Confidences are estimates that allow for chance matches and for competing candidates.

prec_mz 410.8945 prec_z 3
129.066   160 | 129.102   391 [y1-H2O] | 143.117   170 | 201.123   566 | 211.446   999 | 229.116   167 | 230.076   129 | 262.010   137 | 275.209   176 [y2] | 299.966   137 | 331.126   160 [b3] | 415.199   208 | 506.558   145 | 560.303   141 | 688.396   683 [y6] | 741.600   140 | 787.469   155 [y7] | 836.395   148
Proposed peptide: TNDLVADQVKK
Confidence: 0.90
Mods: none
Elemental formula: C52H91N15O19
Calculated mass: 1229.6616 Da
Error: +0.1 ppm
Bonds covered: 4 of 10
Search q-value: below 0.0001
Source protein: Triosephosphate isomerase (tpiA, P27876)
Taxon: Bacillus subtilis
Measured neutral mass: 1229.662 Da

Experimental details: Organism of origin: Bacillus subtilis subsp. subtilis str. 168. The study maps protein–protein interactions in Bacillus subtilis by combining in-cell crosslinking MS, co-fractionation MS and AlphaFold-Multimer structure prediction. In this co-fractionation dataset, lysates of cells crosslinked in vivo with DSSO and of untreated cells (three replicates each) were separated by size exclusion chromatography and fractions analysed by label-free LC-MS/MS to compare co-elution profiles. Sample conditions: strain: 168. Protease for the digest: trypsin. Source instrument: Q Exactive.